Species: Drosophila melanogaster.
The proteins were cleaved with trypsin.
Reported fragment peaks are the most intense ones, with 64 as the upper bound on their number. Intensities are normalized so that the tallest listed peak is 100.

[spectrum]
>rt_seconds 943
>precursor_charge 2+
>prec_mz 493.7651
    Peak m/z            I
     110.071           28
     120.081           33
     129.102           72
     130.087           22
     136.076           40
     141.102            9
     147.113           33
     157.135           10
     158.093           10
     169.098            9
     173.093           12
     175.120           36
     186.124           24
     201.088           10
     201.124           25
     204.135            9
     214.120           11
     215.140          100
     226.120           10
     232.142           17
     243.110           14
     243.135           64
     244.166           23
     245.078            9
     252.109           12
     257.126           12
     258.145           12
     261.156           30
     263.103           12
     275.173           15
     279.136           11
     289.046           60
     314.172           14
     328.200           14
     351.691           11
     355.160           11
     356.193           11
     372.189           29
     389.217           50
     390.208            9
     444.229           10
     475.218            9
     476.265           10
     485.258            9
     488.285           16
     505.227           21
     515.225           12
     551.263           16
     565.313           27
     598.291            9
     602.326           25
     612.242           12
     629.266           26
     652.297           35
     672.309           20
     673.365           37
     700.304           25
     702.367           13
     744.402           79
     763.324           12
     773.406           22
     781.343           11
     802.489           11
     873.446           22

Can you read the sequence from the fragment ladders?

Converting the precursor at m/z 493.7651 (2+) to neutral mass gives 985.516 Da.

Reading from the C-terminal end, the y series starts at water plus a proton (19.018):
y1 147.113: +128.095 = K
y2 275.173: +128.060 = Q
y3 389.217: +114.044 = N
y4 488.285: +99.068 = V
y5 602.326: +114.041 = N
y6 673.365: +71.039 = A
y7 744.402: +71.037 = A
y8 873.446: +129.044 = E
How far from the last y ion to MH+? 113.08 = L/I

The b ladder begins at 1.007 (a proton) and is read from the N-terminus:
b2 243.135: +242.128 = a gap that may be E + L/I, or K + N (this step gives no order)
b3 314.172: +71.037 = A

This spectrum was matched to LEAANVNQK, which has a computed mass of 985.519 Da. The steps do not tell L from I, so the letters chosen there are not shown by the ladders.

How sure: almost certain, 99%
Assignments: 129.102: y1-H2O | 130.087: y1-NH3 | 147.113: y1 | 215.140: a2 | 243.135: b2 | 257.126: internal AAN | 258.145: y2-NH3 | 275.173: y2 | 314.172: b3 | 356.193: internal AANV | 372.189: y3-NH3 | 389.217: y3 | 485.258: precursor-NH3++ | 488.285: y4 | 602.326: y5 | 673.365: y6 | 744.402: y7 | 873.446: y8